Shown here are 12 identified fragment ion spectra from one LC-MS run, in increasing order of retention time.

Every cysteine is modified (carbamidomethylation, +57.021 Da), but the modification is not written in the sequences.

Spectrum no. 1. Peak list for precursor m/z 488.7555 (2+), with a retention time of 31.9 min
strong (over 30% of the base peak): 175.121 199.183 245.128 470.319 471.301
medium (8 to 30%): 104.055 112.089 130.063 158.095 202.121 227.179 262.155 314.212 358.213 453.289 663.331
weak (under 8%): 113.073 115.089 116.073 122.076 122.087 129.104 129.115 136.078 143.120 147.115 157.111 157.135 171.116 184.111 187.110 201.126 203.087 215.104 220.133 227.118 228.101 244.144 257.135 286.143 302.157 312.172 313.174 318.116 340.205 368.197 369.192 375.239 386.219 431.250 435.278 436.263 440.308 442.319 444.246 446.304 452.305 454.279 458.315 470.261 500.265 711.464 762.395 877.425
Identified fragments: 112.09 (immonium R-NH3), 129.12 (immonium R), 136.08 (immonium Y), 157.11 (y1-H2O), 158.10 (y1-NH3), 175.12 (y1), 187.11 (a2), 215.10 (b2), 369.19 (y4-NH3), 386.22 (y4), 500.27 (y5), 663.33 (y6), 762.40 (y7), 877.43 (y8)
Candidate sequences:
#1 VDVYNPGGR, probability 0.99
Modifications: none | Formula: C42H65N13O14 | Calculated mass: 975.4774 Da | Share of listed intensity explained: 27% | Organism: Brochothrix thermosphacta

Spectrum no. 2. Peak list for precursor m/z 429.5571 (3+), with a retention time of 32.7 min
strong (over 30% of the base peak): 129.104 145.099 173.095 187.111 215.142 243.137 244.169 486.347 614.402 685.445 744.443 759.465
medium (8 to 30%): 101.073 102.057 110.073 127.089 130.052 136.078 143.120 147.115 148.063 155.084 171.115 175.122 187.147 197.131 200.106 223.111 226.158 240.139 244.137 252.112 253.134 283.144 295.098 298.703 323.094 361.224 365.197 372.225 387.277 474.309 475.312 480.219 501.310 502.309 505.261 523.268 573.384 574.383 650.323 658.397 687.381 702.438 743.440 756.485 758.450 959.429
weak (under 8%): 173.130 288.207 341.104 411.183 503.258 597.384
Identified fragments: 101.07 (immonium Q), 110.07 (immonium H), 129.10 (y1-H2O), 136.08 (immonium Y), 147.12 (y1), 187.15 (a2), 197.13 (b2-H2O), 215.14 (b2), 372.23 (y3), 480.22 (y8^2), 959.43 (y8)
Candidate sequences:
#1 LTIYDGHDPQK, probability 0.85
#2 something unlisted, probability 0.15
Modifications: none | Formula: C57H87N15O19 | Calculated mass: 1285.6303 Da | Share of listed intensity explained: 18% | Organism: Brochothrix thermosphacta
Apparently also in the isolation window: TAAQVVIR, 2+, precursor 429.27. Ions: 173.10 (b2), 175.12 (y1), 288.21 (y2), 387.28 (y3), 486.35 (y4), 614.40 (y5), 685.45 (y6), 756.49 (y7)

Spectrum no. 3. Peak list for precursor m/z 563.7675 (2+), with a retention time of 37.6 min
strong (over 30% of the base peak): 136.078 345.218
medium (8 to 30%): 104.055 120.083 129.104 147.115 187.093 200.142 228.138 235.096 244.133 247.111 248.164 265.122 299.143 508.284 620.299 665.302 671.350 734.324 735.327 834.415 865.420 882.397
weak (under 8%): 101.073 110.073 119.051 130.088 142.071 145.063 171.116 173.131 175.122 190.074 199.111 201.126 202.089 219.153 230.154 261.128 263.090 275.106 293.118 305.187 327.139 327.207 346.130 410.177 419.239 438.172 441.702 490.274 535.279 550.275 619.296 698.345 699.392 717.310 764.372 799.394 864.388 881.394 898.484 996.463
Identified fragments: 129.10 (y1-H2O), 130.09 (y1-NH3), 136.08 (immonium Y), 147.12 (y1), 171.12 (int PT-CO), 199.11 (int PT), 230.15 (y2-H2O), 248.16 (y2), 261.13 (int YP), 265.12 (a2), 275.11 (b2-H2O), 293.12 (b2), 299.14 (int YY-CO), 327.14 (int YY), 327.21 (y3-H2O), 345.22 (y3), 438.17 (b3-H2O), 490.27 (y4-H2O), 508.28 (y4), 671.35 (y5), 834.42 (y6)
Candidate sequences:
#1 EYYYYPTK, probability 0.99
Modifications: none | Formula: C56H71N9O16 | Calculated mass: 1125.5019 Da | Share of listed intensity explained: 54% | Organism: Brochothrix thermosphacta

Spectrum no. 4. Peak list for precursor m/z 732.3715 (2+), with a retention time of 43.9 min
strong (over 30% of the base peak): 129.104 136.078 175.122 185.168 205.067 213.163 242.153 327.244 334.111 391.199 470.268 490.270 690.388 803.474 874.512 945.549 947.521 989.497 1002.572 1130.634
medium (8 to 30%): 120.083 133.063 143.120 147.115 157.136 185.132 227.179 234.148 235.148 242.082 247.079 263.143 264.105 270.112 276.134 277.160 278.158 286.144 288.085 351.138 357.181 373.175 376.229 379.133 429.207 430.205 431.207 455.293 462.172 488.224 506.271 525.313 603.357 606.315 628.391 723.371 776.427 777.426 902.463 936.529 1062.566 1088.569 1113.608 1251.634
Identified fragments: 175.12 (y1), 205.07 (b2), 270.11 (b3-CH4SO), 334.11 (b3), 391.20 (y3), 462.17 (b4), 490.27 (y4), 603.36 (y5), 690.39 (y6), 723.37 (prec-H2O^2), 803.47 (y7), 874.51 (y8), 945.55 (y9), 1002.57 (y10), 1113.61 (y11-NH3), 1130.63 (y11)
Candidate sequences:
#1 M(+15.99)GEQGAAISLVTDR, probability 0.99
Modifications: oxidation on M1 | Formula: C59H102N18O23S | Calculated mass: 1462.7086 Da | Share of listed intensity explained: 41% | Organism: Brochothrix thermosphacta
Apparently also in the isolation window: IVYVSCNPATLAR, 2+, precursor 732.40. Ions: 213.16 (b2), 376.23 (b3), 628.39 (y6), 902.46 (y8), 989.50 (y9), 1088.57 (y10), 1251.63 (y11)

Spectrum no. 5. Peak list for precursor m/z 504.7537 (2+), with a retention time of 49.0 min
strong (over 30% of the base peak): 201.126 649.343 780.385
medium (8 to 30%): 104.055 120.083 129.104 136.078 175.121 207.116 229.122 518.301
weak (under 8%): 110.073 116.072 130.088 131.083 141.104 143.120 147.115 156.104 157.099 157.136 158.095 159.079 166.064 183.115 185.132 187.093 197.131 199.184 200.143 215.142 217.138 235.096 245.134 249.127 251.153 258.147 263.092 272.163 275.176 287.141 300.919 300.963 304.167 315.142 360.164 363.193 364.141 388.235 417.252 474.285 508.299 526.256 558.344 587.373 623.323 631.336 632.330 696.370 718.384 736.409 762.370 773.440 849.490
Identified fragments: 104.06 (immonium M), 158.10 (y1-NH3), 175.12 (y1), 197.13 (int TL-H2O), 201.13 (a2), 215.14 (int TL), 229.12 (b2), 235.10 (int MM-CO), 245.13 (int IM), 263.09 (int MM), 287.14 (y2-NH3), 304.17 (y2), 360.16 (b3), 364.14 (int MMT), 417.25 (y3), 518.30 (y4), 631.34 (y5-H2O), 649.34 (y5), 762.37 (y6-H2O), 780.39 (y6)
Candidate sequences:
#1 DIMMTLER, probability 0.99
Modifications: none | Formula: C41H73N11O14S2 | Calculated mass: 1007.4780 Da | Share of listed intensity explained: 64% | Organism: Brochothrix thermosphacta

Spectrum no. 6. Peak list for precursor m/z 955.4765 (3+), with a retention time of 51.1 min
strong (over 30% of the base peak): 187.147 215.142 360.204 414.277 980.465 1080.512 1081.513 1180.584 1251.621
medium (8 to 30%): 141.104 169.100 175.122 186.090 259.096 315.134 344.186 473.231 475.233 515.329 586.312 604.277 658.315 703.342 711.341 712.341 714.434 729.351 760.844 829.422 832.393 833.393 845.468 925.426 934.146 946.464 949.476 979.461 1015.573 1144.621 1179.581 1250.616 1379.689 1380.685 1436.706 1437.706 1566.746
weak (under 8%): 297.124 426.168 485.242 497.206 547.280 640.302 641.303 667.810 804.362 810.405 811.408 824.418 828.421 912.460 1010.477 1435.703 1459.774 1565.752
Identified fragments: 141.10 (a2), 169.10 (b2), 414.28 (y4), 515.33 (y5), 586.31 (b7), 667.81 (b13^2), 760.84 (b15^2), 804.36 (b16^2), 824.42 (b9), 845.47 (y8), 925.43 (b18^2), 934.15 (prec-CH4SO^3), 949.48 (prec-H2O^3), 1010.48 (b20^2), 1015.57 (y10), 1144.62 (y11), 1180.58 (y22-H2O^2), 1459.77 (y14)
Candidate sequences:
#1 APFGGGVHTPEM(+15.99)HADSLEGLMAQTPGLK, probability 0.90
Modifications: oxidation on M12 | Formula: C124H194N34O40S2 | Calculated mass: 2863.3633 Da | Share of listed intensity explained: 22% | Organism: Brochothrix thermosphacta
Apparently also in the isolation window: TLEEGQAVTFEVEDGQR, 2+, precursor 954.47. Ions: 175.12 (y1), 215.14 (b2), 344.19 (b3), 360.20 (y3), 473.23 (b4), 475.23 (y4), 604.28 (y5), 658.32 (b6), 729.35 (b7), 828.42 (b8), 832.39 (y7), 979.46 (y8), 1080.51 (y9), 1179.58 (y10), 1250.62 (y11), 1435.70 (y13)

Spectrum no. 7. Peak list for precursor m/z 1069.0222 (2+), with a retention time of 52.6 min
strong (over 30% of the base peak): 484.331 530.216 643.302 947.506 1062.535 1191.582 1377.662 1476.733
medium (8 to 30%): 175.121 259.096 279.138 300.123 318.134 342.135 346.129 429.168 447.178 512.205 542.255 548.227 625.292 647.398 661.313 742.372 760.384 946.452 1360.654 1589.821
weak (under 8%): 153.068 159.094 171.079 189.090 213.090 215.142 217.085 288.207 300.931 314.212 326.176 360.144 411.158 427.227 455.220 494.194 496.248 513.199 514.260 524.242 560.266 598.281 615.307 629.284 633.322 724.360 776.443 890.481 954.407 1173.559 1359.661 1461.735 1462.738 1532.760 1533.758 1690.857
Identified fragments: 159.09 (immonium W), 171.08 (b2-H2O), 175.12 (y1), 189.09 (b2), 215.14 (int TI), 217.09 (int SE), 259.10 (int EE), 288.21 (y2), 300.12 (b3-H2O), 314.21 (int TIV), 318.13 (b3), 342.14 (int EET-H2O), 346.13 (int SEE), 360.14 (int EET), 429.17 (b4-H2O), 447.18 (b4), 484.33 (y4), 530.22 (b5-H2O), 548.23 (b5), 633.32 (a6), 643.30 (b6-H2O), 647.40 (y5), 661.31 (b6), 742.37 (b7-H2O), 760.38 (b7), 776.44 (y6), 890.48 (y7), 947.51 (y8), 1062.54 (y9), 1191.58 (y10), 1359.66 (y11-H2O), 1377.66 (y11), 1476.73 (y12), 1589.82 (y13), 1690.86 (y14)
Candidate sequences:
#1 TSEETIVWEDGNEYPVIR, probability 0.99
Modifications: none | Formula: C94H141N23O34 | Calculated mass: 2136.0011 Da | Share of listed intensity explained: 79% | Organism: Brochothrix thermosphacta

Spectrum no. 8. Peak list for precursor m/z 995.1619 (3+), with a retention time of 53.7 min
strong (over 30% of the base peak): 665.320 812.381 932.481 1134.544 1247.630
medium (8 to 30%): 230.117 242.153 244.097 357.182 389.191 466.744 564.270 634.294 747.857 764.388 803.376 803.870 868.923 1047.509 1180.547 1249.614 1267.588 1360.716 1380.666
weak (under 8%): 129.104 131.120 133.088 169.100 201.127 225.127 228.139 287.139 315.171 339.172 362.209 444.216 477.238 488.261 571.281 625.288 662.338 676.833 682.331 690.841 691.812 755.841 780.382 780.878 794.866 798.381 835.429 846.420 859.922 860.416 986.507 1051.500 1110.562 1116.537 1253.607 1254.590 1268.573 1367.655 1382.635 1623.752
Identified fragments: 129.10 (y1-H2O), 169.10 (int PA), 201.13 (int SL), 225.13 (b2-NH3), 228.14 (int LN), 230.12 (y4-H2O^2), 242.15 (b2), 244.10 (int NE), 315.17 (int SLN), 339.17 (int LNE-H2O), 357.18 (int LNE), 362.21 (y3), 389.19 (b3), 444.22 (int ESLN), 466.74 (y9^2), 477.24 (y4), 488.26 (b4), 564.27 (y5), 571.28 (int PAVTSD), 625.29 (b10-H2O^2), 634.29 (b10^2), 665.32 (y6), 690.84 (b11^2), 747.86 (b12^2), 764.39 (y7), 803.38 (b13-H2O^2), 803.87 (b13-NH3^2), 812.38 (b13^2), 835.43 (y8), 859.92 (b14-H2O^2), 860.42 (b14-NH3^2), 868.92 (b14^2), 932.48 (y9), 1047.51 (y10), 1051.50 (b8), 1116.54 (y11-H2O), 1134.54 (y11), 1180.55 (b9), 1247.63 (y12), 1267.59 (b10), 1360.72 (y13), 1380.67 (b11), 1623.75 (b13)
Candidate sequences:
#1 LQM(+15.99)VEDRYESLNELLSDPAVTSDTNK, probability 0.99
Modifications: oxidation on M3 | Formula: C125H203N33O49S | Calculated mass: 2982.4128 Da | Share of listed intensity explained: 85% | Organism: Brochothrix thermosphacta

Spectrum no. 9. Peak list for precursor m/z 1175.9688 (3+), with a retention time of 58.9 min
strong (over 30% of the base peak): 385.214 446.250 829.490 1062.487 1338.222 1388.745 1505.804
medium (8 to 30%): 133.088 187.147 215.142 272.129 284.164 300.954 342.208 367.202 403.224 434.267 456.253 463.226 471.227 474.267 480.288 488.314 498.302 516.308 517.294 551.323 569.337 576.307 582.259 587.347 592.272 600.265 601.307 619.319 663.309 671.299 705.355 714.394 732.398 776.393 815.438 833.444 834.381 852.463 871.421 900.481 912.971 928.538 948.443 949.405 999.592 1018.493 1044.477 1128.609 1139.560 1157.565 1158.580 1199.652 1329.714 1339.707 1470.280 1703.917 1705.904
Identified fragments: 187.15 (a2), 215.14 (b2), 284.16 (b3-H2O), 385.21 (b4-H2O), 403.22 (b4), 434.27 (y4), 463.23 (int YTPT), 488.31 (a5), 498.30 (b5-H2O), 516.31 (b5), 569.34 (b6-H2O), 587.35 (b6), 732.40 (b7-H2O), 829.49 (y8), 833.44 (b8-H2O), 1329.71 (y25-NH3^2), 1338.22 (y25^2), 1388.75 (y26^2), 1470.28 (y27^2), 1505.80 (y28^2)
Candidate sequences:
#1 LTSTIAYTPTTFQQTVDLMGTGQLKPQGIVTSK, probability 0.90
Modifications: none | Formula: C156H257N39O51S | Calculated mass: 3524.8436 Da | Share of listed intensity explained: 42% | Organism: Brochothrix thermosphacta

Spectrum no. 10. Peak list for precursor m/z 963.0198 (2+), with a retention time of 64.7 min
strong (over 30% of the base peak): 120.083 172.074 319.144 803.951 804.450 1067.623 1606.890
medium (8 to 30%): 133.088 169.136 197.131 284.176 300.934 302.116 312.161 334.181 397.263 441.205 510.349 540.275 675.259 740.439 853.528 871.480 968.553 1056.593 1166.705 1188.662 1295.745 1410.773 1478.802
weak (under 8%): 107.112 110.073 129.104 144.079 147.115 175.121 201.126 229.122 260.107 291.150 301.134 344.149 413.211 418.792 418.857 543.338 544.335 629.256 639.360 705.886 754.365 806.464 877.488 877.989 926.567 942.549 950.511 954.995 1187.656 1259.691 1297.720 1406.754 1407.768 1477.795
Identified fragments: 110.07 (immonium H), 120.08 (immonium F), 129.10 (y1-H2O), 144.08 (a2), 147.12 (y1), 169.14 (int PV-CO), 172.07 (b2), 197.13 (int PV), 201.13 (int EV-CO), 229.12 (int EV), 284.18 (y2), 291.15 (a3), 301.13 (b3-H2O), 302.12 (b3-NH3), 312.16 (int PVD), 319.14 (b3), 344.15 (int VDE), 397.26 (y3), 441.21 (int PVDE), 510.35 (y4), 540.28 (int PVDEV), 639.36 (y11-H2O^2), 705.89 (y12^2), 740.44 (y6), 803.95 (y14^2), 804.45 (y14^2 13C), 853.53 (y7), 877.49 (y15^2), 877.99 (y15^2 13C), 968.55 (y8), 1067.62 (y9), 1166.71 (y10), 1295.75 (y11), 1410.77 (y12), 1606.89 (y14)
Candidate sequences:
#1 NGFPVDEVVDLTEILHK, probability 0.99
Modifications: none | Formula: C87H137N21O28 | Calculated mass: 1923.9942 Da | Share of listed intensity explained: 76% | Organism: Brochothrix thermosphacta

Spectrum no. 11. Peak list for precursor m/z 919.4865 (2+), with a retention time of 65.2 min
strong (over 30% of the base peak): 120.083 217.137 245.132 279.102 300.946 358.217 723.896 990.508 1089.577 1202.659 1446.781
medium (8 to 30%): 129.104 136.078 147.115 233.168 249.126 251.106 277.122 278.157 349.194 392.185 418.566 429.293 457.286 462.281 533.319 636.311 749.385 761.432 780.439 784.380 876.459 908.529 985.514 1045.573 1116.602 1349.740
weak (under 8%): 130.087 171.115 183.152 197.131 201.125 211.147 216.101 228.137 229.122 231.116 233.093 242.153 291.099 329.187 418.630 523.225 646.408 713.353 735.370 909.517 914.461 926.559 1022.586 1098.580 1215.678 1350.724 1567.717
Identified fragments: 120.08 (immonium F), 129.10 (y1-H2O), 130.09 (y1-NH3), 136.08 (immonium Y), 147.12 (y1), 183.15 (int IP-CO), 201.13 (int DI-CO), 211.15 (int IP), 217.14 (int PF-CO), 229.12 (int DI), 245.13 (int PF), 251.11 (a2), 278.16 (y2), 279.10 (b2), 349.19 (y3), 358.22 (int IPF), 392.19 (b3), 457.29 (int PFIV), 462.28 (y4), 533.32 (y5), 636.31 (b5), 646.41 (y6), 723.90 (y13^2), 761.43 (y7), 780.44 (y14^2), 876.46 (y8), 990.51 (y9), 1089.58 (y10), 1202.66 (y11), 1349.74 (y12), 1446.78 (y13)
Candidate sequences:
#1 YDIPFIVNDDIALAMK, probability 0.99
Modifications: none | Formula: C85H132N18O25S | Calculated mass: 1836.9332 Da | Share of listed intensity explained: 74% | Organism: Brochothrix thermosphacta

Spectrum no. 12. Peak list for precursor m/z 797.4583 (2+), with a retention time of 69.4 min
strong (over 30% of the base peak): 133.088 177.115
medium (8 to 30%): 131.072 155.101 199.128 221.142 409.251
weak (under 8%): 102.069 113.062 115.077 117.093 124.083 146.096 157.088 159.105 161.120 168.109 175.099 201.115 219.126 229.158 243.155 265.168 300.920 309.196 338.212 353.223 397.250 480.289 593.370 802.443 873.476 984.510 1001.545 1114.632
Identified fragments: 338.21 (b3), 409.25 (b4), 480.29 (b5), 593.37 (b6), 802.44 (y7), 873.48 (y8), 984.51 (y9-NH3), 1001.55 (y9), 1114.63 (y10)
Candidate sequences:
#1 (-17.03)-QLIAAIQAGIDELQK, probability 0.90
Modifications: cyclisation to pyroglutamate on the N-terminus | Formula: C71H120N18O23 | Calculated mass: 1592.8774 Da | Share of listed intensity explained: 12% | Organism: Brochothrix thermosphacta

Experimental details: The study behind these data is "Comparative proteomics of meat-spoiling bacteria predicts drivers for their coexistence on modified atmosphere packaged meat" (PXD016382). The sample: material: bacterial cells; medium: meat simulation medium; time: exponential growth phase. Digest: trypsin. Instrument: Q Exactive HF-X (fragmentation by HCD).